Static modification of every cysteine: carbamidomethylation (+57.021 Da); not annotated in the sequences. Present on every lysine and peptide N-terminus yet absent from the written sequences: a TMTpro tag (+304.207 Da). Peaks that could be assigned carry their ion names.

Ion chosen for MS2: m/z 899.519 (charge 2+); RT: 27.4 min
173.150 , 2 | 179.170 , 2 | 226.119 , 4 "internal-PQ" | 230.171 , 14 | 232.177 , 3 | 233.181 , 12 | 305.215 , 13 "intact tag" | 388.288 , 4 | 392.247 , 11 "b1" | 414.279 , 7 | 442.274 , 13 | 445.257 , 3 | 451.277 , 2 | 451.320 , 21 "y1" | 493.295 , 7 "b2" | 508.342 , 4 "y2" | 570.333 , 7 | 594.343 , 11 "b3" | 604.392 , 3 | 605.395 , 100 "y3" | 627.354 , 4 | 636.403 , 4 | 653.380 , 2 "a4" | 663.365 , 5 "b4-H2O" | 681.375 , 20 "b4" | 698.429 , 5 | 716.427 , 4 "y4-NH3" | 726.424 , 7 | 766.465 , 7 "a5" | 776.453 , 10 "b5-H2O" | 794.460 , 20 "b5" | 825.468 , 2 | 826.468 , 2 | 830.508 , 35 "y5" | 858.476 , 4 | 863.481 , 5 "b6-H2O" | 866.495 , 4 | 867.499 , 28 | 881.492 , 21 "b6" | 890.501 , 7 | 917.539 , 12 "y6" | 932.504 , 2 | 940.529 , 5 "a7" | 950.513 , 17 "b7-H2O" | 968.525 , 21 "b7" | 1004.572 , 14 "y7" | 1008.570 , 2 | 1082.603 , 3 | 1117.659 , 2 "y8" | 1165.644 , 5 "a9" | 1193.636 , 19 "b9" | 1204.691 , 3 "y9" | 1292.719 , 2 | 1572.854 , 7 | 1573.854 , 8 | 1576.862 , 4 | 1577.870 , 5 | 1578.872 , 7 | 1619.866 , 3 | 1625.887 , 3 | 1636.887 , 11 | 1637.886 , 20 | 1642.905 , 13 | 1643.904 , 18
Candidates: {"STTSISSPQPGK": "firm, 99%"}
Mods: only the fixed ones
Elemental formula: C65[13C]14H134N16[15N]4O26
Calculated mass: 1797.0129 Da
Explained intensity: 62%
Protein match: Drebrin-like protein (DBNL, Q9UJU6)

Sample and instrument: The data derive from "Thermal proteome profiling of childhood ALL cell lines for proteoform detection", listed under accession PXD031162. The sample was sourced from Homo sapiens. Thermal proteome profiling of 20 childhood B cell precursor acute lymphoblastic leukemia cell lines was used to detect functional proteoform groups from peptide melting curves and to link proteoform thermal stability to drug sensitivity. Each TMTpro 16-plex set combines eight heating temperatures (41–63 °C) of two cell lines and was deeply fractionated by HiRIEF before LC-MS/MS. Experimental condition: material: cells; health: childhood B cell precursor acute lymphoblastic leukemia; extract: soluble protein after heat treatment; fraction: 57. Protein cleavage by trypsin. Instrument: Q Exactive HF; fragmentation: HCD.